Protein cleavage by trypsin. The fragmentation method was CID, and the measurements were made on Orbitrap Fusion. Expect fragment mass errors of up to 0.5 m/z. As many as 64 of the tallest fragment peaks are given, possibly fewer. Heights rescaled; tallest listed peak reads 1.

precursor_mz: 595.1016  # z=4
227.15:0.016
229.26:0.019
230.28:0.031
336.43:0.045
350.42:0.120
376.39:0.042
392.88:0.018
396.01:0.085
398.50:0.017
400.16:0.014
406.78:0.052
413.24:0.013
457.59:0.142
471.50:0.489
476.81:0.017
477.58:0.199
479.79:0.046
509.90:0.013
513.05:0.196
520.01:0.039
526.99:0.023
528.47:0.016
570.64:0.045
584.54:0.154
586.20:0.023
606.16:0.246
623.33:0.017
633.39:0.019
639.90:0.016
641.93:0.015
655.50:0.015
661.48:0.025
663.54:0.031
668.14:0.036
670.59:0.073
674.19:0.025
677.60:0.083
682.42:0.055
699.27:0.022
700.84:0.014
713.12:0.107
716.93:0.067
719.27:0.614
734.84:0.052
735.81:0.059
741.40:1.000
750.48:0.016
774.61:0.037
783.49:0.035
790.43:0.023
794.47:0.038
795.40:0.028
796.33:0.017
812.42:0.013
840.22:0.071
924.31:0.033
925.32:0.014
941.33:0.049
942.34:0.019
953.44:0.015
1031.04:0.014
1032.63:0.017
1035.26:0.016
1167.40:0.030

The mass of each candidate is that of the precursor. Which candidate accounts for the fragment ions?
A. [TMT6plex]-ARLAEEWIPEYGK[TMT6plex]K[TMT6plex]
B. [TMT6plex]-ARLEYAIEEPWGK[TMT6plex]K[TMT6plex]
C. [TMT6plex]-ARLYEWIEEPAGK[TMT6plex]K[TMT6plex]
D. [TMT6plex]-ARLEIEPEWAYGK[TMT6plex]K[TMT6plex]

D, namely [TMT6plex]-ARLEIEPEWAYGK[TMT6plex]K[TMT6plex].

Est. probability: 99%
Peaks accounted for: 376.39 is y1, 396.01 is y3^2, 477.58 is y4^2, 513.05 is y5^2, 606.16 is y6^2, 670.59 is y7^2, 719.27 is y8^2, 783.49 is y9^2, 840.22 is y10^2, 457.59 is b2, 570.64 is b3, 350.42 is b4^2, 471.50 is b6^2, 520.01 is b7^2, 584.54 is b8^2, 677.60 is b9^2, 713.12 is b10^2, 774.61 is y9-18^2